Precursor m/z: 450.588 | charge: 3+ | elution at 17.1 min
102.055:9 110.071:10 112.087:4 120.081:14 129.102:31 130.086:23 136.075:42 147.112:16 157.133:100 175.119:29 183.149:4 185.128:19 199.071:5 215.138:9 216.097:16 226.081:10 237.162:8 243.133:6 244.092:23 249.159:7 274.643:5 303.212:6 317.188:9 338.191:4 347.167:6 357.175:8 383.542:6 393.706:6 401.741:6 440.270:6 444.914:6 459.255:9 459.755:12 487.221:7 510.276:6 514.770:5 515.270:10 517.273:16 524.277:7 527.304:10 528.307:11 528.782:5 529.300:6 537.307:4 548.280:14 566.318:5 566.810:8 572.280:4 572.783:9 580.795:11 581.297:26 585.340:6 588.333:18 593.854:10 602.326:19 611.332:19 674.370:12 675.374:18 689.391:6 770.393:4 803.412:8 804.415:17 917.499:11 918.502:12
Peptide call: YLRDLTDRVAK
How sure: very high, 99%
Mods: none
Chemical formula: C59H100N18O18
Matched intensity: 32%
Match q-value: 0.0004
Protein: Pyruvate, phosphate dikinase (CCNA_01538, A0A0H3C7L8)
Location: 736-746
Protein's organism: Caulobacter vibrioides
Observed mass: 1348.742 Da
Annotation: imm. R-NH3 at 112.087, y1-H2O at 129.102, y1-NH3 at 130.086, imm. Y at 136.075, y1 at 147.112, y4++ at 237.162, a2 at 249.159, b4++ at 274.643, y7++ at 401.741, precursor-NH3+++ at 444.914, y8++ at 459.255, b8++ at 517.273, y9++ at 537.307, b4 at 548.280, b9++ at 566.810, b10++ at 602.326, precursor++ at 675.374, y6 at 689.391, y8 at 917.499

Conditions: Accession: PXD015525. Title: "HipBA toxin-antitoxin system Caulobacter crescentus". Organism(s): Caulobacter vibrioides NA1000. Sample details: strain: NA1000; material: cells; genotype: wild type; time: exponential phase; medium: PYE; extract: SCX fraction, IMAC phosphopeptide enrichment. Proteins were digested with trypsin. Peptides were fragmented with HCD and the spectra were recorded on Q Exactive.